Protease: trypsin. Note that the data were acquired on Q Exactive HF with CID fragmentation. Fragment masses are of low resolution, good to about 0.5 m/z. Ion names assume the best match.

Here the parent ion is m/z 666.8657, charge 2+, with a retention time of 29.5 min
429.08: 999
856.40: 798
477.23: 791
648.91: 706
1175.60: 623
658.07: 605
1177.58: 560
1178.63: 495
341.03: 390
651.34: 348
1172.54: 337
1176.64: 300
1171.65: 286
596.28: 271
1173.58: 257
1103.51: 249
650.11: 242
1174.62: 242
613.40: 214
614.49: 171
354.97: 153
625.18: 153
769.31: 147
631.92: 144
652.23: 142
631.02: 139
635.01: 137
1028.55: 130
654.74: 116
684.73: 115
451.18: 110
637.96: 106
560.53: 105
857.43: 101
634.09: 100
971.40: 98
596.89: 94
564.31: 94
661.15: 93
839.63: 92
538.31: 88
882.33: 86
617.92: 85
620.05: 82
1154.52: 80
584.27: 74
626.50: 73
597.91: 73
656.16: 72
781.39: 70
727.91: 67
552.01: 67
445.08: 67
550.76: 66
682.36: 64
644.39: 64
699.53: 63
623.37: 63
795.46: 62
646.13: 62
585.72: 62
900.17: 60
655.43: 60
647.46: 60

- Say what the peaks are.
  429.08 [y6++], 451.18 [y1], 477.23 [b2], 538.31 [y2], 564.31 [b3], 623.37 [a4], 625.18 [y3], 651.34 [b4], 652.23 [b4 13C], 658.07 [precursor-H2O++], 682.36 [y4], 769.31 [y5], 795.46 [b6], 856.40 [y6], 857.43 [y6 13C], 882.33 [b7], 971.40 [y7]

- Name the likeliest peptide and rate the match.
  [TMTpro]-GDSSGSSK[TMTpro]
Chance of being right: 0.99

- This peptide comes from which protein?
  R3H domain-containing protein 1 (R3HDM1, Q15032), residues 391 to 398.

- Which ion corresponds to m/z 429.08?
  The m/z 429.08 peak is y6++, meaning the last 6 residues (SSGSSK), charge 2+.